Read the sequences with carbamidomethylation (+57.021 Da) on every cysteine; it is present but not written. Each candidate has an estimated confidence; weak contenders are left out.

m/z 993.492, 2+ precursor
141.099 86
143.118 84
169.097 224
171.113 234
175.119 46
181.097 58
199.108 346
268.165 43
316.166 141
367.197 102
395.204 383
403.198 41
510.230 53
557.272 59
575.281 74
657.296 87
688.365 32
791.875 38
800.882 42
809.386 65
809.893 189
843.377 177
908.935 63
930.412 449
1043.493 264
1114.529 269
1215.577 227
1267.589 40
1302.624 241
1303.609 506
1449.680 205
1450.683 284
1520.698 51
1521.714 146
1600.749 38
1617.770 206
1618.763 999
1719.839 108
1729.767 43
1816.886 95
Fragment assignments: [(175.119, "y1"), (395.204, "y3"), (510.230, "y4"), (657.296, "y5"), (843.377, "y6"), (930.412, "y7"), (1043.493, "y8"), (1114.529, "y9"), (1215.577, "y10"), (1449.680, "y12"), (1617.770, "y14"), (809.386, "y14^2"), (171.113, "b2"), (268.165, "b3"), (1600.749, "y14-NH3"), (800.882, "y14-NH3^2"), (143.118, "a2"), (169.097, "internal PA"), (181.097, "internal PT-H2O"), (199.108, "internal PT"), (316.166, "internal PAF"), (367.197, "internal PTPA"), (403.198, "internal PAFS"), (575.281, "internal PAFSTA"), (1450.683, "y12+i")]
Call: GIPTPAFSTALSWFDGYR (confident, 99%)
PTMs: none
Calculated mass: 1984.9683 Da
Backbone bonds with an ion: 13 of 17
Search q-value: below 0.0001
Taxon: Sordaria macrospora
Precursor neutral mass: 1984.969 Da
Peptide ends: one end was not made by the enzyme
Order not shown by the fragments: G1-I2, P5-A6, F7-S8, G16-Y17

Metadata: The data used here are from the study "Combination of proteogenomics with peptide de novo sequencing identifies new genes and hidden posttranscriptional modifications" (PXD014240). Derived from Sordaria macrospora. Recorded for this sample: strain: R19027 (wild type); genotype: wild type; genome: PRJNA391581; material: mycelium; time: 7 days; medium: BMM liquid medium; method: trypsin digestion, pH 8. The enzyme used for digestion was trypsin.